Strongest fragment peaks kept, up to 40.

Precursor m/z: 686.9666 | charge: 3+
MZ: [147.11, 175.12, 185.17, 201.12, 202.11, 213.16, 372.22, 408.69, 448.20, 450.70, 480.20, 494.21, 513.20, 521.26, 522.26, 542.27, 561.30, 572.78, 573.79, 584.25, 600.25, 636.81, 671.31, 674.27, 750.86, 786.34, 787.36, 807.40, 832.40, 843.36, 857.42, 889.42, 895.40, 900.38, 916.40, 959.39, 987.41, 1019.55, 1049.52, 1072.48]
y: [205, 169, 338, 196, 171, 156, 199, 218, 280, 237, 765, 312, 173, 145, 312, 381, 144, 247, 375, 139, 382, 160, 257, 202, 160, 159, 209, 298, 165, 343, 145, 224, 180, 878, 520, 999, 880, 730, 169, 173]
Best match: M(ox)DIHSPFDLSGGDESGNHK - 99%
Precursor error: +1.5 ppm; Bonds covered: 9 of 18; Order not shown by the fragments: M1-S5, P6-D8, S15-H18
Identified fragments:
  147.11 y1
  201.12 int. LS
  450.70 y9^2
  480.20 b8^2
  494.21 y10^2
  542.27 y5
  600.25 b5
  671.31 y6
  786.34 y7
  843.36 y8
  895.40 b8-CH4SO
  900.38 y9
  959.39 b8
  987.41 y10
  1072.48 b9

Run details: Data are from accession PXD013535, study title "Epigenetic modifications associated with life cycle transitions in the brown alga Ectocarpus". The sample analysed here came from Ectocarpus siliculosus. The sample: strain: Ec32; material: histones from isolated nuclei; extract: acid-extracted histones, SDS-PAGE gel band, protease digest. The digestion used trypsin. Run on Q Exactive HF-X, fragmented with HCD.